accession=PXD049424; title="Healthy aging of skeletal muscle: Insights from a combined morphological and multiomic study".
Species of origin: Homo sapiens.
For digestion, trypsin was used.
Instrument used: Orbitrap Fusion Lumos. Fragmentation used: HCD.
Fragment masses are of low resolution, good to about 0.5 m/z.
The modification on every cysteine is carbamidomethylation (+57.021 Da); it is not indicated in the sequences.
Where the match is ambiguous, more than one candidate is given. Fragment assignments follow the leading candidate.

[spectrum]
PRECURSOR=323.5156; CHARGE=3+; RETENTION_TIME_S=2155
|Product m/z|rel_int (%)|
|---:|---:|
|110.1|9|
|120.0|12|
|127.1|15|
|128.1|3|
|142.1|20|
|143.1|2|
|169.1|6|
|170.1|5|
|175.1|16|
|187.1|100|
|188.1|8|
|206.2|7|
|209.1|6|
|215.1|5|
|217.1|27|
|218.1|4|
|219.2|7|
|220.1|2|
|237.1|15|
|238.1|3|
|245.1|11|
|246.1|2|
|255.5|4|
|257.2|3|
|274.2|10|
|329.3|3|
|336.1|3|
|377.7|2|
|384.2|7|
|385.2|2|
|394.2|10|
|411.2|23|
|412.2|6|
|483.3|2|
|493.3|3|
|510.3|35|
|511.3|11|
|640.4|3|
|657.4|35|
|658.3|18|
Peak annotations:
175.1  y1 +R
274.2  y2 +V
411.2  y3 +H
206.2  y3^2
510.3  y4 +V
657.4  y5 +F
329.3  y5^2
377.7  y6^2 +P
215.1  b2 +DV
257.2  y2-NH3
394.2  y3-NH3
493.3  y4-NH3
187.1  a2
110.1  imm. H
120.0  imm. F
412.2  y3 13C
511.3  y4 13C
658.3  y5 13C
Likeliest peptide: DVPFVHVR
Chance of being right: 99%
Elemental formula: C45H69N13O11
Explained intensity: 66%
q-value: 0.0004
From protein: Nebulin (NEB, P20929)
Position in protein: 6704-6711
Species: Homo sapiens
Neutral mass: 967.525 Da
Order taken from the database: D1-V2